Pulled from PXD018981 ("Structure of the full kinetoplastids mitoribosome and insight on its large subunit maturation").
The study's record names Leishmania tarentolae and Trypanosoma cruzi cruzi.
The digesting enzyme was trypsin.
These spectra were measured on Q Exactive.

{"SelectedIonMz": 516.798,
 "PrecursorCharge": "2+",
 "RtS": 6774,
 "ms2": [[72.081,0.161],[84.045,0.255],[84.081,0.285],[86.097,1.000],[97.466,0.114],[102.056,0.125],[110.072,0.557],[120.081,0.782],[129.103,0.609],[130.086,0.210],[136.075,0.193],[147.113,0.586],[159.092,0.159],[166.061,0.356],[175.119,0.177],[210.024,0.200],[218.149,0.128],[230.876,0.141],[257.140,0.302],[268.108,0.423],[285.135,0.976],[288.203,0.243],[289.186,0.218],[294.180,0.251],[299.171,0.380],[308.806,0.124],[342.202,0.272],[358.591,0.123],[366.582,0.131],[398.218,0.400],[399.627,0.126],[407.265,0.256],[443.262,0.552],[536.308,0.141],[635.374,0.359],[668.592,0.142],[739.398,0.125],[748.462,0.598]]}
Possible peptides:
#1 FHLVELFK, 99%
Mods: none
Theoretical neutral mass: 1031.5804 Da
Explained intensity: 71%
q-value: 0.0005
Measured neutral mass: 1031.581 Da
Fragment ions: imm L/I 86.097 | b2 285.135 | imm F 120.081 | y1-H2O 129.103 | y6 748.462 | y1 147.113 | imm H 110.072 | y7++ 443.262 | b3 398.218 | y5 635.374 | a2 257.140 | imm K-NH3 84.081 | internal-LVE 342.202 | y3 407.265 | imm E-H2O 84.045 | y2 294.180 | y1-NH3 130.086 | imm V 72.081 | y4 536.308 | imm E 102.056